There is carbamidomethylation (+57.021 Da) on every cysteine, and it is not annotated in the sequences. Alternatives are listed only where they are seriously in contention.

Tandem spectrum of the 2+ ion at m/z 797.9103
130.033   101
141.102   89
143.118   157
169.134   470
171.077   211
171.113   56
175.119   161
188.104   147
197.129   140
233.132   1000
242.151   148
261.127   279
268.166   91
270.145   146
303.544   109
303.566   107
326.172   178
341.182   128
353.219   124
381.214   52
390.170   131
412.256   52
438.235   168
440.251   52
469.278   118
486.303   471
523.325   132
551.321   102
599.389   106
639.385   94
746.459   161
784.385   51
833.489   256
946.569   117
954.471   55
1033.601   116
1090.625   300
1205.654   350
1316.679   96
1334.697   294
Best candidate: M[Oxidation]IEN[Deamidated]GSLSFLPTLR (prob. 99%)
Chemical formula: C70H115N17O23S; Intensity explained: 60%; Cleavages seen: 10 of 13; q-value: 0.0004; Taxon: Equus caballus; Precursor neutral mass: 1593.806 Da; Order not fixed by the main ion series: M1-I2, P11-L13
Assignments:
175.119 y1
486.303 y4
599.389 y5
746.459 y6
833.489 y7
946.569 y8
1033.601 y9
1090.625 y10
1205.654 y11
1334.697 y12
261.127 b2
390.170 b3
469.278 y4-NH3
1316.679 y12-H2O
197.129 b2-CH4SO
326.172 b3-CH4SO
233.132 a2

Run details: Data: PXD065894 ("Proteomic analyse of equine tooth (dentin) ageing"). organism=Equus caballus. Experimental condition: material: dentin. The protease used was trypsin. The instrument in this experiment was Q Exactive HF.